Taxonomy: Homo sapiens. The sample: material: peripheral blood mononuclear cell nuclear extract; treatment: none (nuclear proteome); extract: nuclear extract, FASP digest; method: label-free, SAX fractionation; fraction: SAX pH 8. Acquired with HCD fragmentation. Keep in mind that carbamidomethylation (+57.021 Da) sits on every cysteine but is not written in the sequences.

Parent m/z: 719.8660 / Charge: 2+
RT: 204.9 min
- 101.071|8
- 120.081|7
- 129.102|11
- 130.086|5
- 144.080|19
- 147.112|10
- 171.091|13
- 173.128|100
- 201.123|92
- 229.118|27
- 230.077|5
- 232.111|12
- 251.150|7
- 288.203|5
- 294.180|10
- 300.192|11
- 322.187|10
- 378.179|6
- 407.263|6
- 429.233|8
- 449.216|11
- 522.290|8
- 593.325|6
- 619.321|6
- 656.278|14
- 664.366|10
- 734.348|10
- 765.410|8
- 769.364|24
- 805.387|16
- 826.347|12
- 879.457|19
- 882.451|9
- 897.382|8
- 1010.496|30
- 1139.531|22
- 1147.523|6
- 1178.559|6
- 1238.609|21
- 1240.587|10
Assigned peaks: y1 147.112, y2 294.180, y3 407.263, y4 522.290, y5 593.325, y6 664.366, y7 765.410, y8 879.457, y9 1010.496, y10 1139.531, y11 1238.609, b2 201.123, b3 300.192, b4 429.233, y1-H2O 129.102, y1-NH3 130.086, a2 173.128, internal-VE 229.118, immonium F 120.081
Likeliest peptide: TVVEMNTAADIFK 0.99
Formula: C63H103N15O21S
Precursor mass error: +0.1 ppm
Protein's organism: Homo sapiens
Observed mass: 1437.717 Da